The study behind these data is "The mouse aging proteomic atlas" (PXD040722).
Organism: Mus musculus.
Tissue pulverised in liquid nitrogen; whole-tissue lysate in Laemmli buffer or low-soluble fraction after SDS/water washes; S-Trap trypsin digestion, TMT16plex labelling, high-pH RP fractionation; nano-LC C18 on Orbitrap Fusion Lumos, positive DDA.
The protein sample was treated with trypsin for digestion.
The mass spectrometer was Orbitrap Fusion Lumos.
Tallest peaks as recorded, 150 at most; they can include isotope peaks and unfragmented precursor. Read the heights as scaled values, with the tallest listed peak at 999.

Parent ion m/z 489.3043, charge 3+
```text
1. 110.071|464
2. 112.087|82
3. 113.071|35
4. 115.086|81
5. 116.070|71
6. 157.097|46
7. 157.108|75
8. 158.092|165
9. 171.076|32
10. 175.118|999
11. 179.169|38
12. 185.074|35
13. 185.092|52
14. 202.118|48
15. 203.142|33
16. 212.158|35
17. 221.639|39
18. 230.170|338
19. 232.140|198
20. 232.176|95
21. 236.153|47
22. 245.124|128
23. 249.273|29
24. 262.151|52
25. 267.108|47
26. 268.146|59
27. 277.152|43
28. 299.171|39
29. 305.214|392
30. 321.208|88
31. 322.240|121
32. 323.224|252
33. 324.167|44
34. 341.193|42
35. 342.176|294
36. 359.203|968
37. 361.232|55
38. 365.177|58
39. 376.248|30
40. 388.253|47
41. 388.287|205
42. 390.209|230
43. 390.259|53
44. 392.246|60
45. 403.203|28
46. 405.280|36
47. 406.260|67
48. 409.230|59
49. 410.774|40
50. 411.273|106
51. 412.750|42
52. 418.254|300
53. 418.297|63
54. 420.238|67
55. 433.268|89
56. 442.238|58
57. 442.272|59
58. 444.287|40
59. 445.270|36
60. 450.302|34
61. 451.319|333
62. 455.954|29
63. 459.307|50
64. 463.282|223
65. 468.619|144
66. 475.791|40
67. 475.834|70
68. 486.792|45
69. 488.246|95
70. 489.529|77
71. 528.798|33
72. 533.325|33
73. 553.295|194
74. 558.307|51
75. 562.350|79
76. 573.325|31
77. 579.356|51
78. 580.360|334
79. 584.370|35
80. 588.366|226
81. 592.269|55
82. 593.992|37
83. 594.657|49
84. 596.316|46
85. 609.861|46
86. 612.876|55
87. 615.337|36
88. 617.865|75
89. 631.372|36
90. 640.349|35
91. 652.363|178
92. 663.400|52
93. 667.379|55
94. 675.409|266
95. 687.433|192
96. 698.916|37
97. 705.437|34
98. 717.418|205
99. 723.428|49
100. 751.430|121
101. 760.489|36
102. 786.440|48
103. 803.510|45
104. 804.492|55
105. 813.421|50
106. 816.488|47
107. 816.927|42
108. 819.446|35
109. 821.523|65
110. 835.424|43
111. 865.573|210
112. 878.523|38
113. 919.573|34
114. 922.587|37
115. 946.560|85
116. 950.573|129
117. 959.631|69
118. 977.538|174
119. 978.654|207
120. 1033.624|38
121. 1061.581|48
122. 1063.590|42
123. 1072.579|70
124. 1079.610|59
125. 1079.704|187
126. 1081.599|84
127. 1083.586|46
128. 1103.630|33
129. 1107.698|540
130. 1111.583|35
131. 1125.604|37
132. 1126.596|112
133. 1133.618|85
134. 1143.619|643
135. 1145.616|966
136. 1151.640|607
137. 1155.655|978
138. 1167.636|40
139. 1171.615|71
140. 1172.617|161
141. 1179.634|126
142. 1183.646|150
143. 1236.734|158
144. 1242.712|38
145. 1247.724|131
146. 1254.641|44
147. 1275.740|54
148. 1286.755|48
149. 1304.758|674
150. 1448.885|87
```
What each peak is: y1 175.118, y2 262.151, y3 359.203, y6 1033.624, b1 433.268, b2 865.573, b3 978.654, b4 1107.698, y1-H2O 157.108, y1-NH3 158.092, y2-NH3 245.124, y3-H2O 341.193, y3-NH3 342.176, a1 405.280, a4 1079.704, imm. R-NH3 112.087, cleaved tag 305.214
Top candidate: (tmtpro)-QK(tmtpro)LEPSR (99%)
Modified residues: a TMTpro tag on the N-terminus and a TMTpro tag on K2
Formula: C52[13C]14H114N14[15N]4O18
Calculated monoisotopic mass: 1464.8910 Da
Mass error: +0.1 ppm
Matched intensity: 24%
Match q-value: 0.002
From protein: Cingulin (Cgn, P59242)
Protein positions: 371-377
Species: Mus musculus